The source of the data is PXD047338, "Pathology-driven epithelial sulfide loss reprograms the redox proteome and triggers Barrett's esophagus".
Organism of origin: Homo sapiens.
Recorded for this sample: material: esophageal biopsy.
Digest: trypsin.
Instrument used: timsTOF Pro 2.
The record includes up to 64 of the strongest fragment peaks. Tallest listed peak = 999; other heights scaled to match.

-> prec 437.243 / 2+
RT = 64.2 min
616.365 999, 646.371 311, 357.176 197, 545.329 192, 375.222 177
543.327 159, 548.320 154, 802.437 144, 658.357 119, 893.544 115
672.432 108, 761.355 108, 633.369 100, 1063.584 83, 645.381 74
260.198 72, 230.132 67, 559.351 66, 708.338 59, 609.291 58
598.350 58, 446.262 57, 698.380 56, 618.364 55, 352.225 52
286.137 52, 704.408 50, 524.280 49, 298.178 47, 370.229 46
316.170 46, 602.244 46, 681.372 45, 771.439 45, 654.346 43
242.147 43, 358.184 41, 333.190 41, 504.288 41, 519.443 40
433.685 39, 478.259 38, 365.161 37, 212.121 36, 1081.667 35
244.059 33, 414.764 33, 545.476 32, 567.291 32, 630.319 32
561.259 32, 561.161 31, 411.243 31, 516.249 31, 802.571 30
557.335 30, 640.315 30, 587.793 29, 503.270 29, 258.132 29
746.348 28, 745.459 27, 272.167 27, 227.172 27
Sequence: AWAGIDLK
Certainty: 0.99
Elemental formula: C41H64N10O11; Matched intensity: 39%; Cleavages seen: 5 of 7; Taxon: Homo sapiens; Order not fixed by the main ion series: G4-I5, L7-K8
Assignments: 230.132: a2, 242.147: internal AGI, 260.198: y2, 286.137: internal GID, 357.176: internal AGID, 375.222: y3, 545.329: y5, 598.350: y6-H2O, 616.365: y6, 802.437: y7